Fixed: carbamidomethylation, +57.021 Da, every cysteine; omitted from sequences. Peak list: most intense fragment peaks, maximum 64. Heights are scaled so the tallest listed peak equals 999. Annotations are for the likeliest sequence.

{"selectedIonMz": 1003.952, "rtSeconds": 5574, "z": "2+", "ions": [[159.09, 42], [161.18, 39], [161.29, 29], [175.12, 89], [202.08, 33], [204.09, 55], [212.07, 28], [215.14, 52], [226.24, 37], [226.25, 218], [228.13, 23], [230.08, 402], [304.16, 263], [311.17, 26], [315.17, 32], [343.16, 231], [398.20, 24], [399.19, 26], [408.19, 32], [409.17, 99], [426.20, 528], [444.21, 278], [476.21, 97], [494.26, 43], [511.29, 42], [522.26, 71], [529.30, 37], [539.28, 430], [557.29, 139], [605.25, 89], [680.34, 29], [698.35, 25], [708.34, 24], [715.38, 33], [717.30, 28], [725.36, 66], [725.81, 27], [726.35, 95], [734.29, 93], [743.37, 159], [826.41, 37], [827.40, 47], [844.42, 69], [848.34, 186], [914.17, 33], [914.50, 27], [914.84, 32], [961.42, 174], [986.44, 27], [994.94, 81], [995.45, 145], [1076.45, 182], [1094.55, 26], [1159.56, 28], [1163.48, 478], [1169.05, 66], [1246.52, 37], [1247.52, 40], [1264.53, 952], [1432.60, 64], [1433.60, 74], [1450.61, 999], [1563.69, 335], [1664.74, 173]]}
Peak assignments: 1450.61 is y12 | 1264.53 is y11 | 426.20 is b4-H2O | 1163.48 is y10 | 539.28 is b5-H2O | 230.08 is b2 | 1563.69 is y13 | 444.21 is b4 | 304.16 is y2 | 343.16 is b3 | 848.34 is y7 | 1076.45 is y9 | 961.42 is y8 | 1664.74 is y14 | 743.37 is b6 | 995.45 is prec-H2O++ isotope | 557.29 is b5 | 476.21 is y4 | 726.35 is b6-NH3 | 734.29 is y6 | 175.12 is y1 | 605.25 is y5 | 994.94 is prec-H2O++ | 1433.60 is y12-H2O isotope | 844.42 is b7 | 725.36 is b6-H2O | 1432.60 is y12-H2O | 215.14 is internal LT | 827.40 is b7-NH3 | 159.09 is imm(W) | 1247.52 is y11-H2O isotope | 826.41 is b7-H2O | 529.30 is a5 | 1246.52 is y11-H2O | 715.38 is a6 | 202.08 is a2 | 315.17 is a3 | 1159.56 is b10 | 212.07 is b2-H2O | 717.30 is y12-NH3++ | 725.81 is y12++ | 228.13 is internal NL
Interpretation: DNLTLWTSDLNEEGDER - 0.99
Mods: none; Elemental formula: C83H127N23O35; Calculated mass: 2005.8865 Da; Share of listed intensity explained: 88%; Bond coverage: 14 of 16; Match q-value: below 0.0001

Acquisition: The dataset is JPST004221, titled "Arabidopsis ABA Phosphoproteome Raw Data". Sample organism: Arabidopsis thaliana. The sample: strain: Col-0; genotype: wild type; material: root; treatment: abscisic acid (ABA); dose: 50 µM; time: 0 min; extract: phosphopeptide enrichment (HAMMOC). The proteins were cleaved with trypsin. MS/MS on Q Exactive, fragmentation by HCD.